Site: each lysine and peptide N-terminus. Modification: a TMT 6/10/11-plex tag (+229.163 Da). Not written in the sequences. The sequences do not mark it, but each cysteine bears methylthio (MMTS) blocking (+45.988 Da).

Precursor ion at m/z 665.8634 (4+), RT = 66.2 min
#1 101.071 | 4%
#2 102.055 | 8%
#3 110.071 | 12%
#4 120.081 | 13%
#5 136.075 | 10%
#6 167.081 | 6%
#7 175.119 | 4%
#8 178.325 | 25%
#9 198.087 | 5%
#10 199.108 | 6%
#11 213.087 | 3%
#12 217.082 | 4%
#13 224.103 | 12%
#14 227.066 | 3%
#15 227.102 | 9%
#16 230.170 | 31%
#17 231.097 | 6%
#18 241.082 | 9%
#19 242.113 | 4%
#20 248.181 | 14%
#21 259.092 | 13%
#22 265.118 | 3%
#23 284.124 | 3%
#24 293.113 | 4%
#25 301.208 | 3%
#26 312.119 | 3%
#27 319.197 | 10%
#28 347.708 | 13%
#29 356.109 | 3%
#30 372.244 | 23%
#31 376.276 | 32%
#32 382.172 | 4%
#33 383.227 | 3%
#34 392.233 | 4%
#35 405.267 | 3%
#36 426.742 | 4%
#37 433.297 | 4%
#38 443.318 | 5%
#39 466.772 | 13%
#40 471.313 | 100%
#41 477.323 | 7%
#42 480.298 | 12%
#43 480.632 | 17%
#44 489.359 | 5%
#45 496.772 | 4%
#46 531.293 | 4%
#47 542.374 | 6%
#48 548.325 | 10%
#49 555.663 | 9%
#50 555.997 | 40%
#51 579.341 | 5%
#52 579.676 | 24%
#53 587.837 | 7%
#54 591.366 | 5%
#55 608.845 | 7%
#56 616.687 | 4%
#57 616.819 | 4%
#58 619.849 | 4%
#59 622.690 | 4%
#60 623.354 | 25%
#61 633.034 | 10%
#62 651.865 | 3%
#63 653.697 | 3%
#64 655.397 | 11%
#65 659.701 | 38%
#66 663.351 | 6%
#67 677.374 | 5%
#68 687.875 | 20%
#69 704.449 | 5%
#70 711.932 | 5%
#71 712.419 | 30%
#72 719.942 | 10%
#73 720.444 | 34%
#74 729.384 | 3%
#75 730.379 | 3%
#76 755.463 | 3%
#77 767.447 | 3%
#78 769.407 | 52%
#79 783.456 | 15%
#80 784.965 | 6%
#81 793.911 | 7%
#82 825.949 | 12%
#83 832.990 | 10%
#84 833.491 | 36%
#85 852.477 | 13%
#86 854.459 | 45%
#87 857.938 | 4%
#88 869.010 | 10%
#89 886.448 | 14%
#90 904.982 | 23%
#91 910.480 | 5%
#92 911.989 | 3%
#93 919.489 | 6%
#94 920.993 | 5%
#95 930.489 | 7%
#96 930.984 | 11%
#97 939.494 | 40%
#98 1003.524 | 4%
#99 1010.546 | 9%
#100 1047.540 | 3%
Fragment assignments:
m/z 376.276: y1
m/z 548.325: y3
m/z 663.351: y4
m/z 466.772: y6++
m/z 531.293: y7++
m/z 587.837: y8++
m/z 623.354: y9++
m/z 687.875: y10++
m/z 769.407: y11++
m/z 825.949: y12++
m/z 854.459: y13++
m/z 904.982: y14++
m/z 939.494: y15++
m/z 1003.524: y17++
m/z 301.208: b1
m/z 372.244: b2
m/z 471.313: b3
m/z 655.397: b5
m/z 712.419: b6
m/z 783.456: b7
m/z 852.477: b8
m/z 1010.546: b10
m/z 930.489: y15-H2O++
m/z 930.984: y15-NH3++
m/z 443.318: a3
m/z 755.463: a7
m/z 198.087: GAS(-18.01) internal
m/z 224.103: PSG-H2O internal
m/z 242.113: PSG internal
m/z 265.118: YE-CO internal
m/z 293.113: YE internal
m/z 382.172: PSGAS(-18.01) internal
m/z 102.055: imm. E
m/z 136.075: imm. Y
m/z 230.170: tag ion
Rank 1: AAVPSGAS(-18.01)TGIYEALELRDGDK (90%)
Modifications: dehydration on S8 | Monoisotopic mass: 2659.4223 Da | Explained intensity: 52% | Backbone bonds with an ion: 18 of 21 | Measured neutral mass: 2659.424 Da | Residues whose order the peaks leave open: P4-S5, L17-R18, G20-D21

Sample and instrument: Sample organism: Mus musculus. The digest was prepared with trypsin. Mass spectrometer used: Orbitrap Fusion Lumos.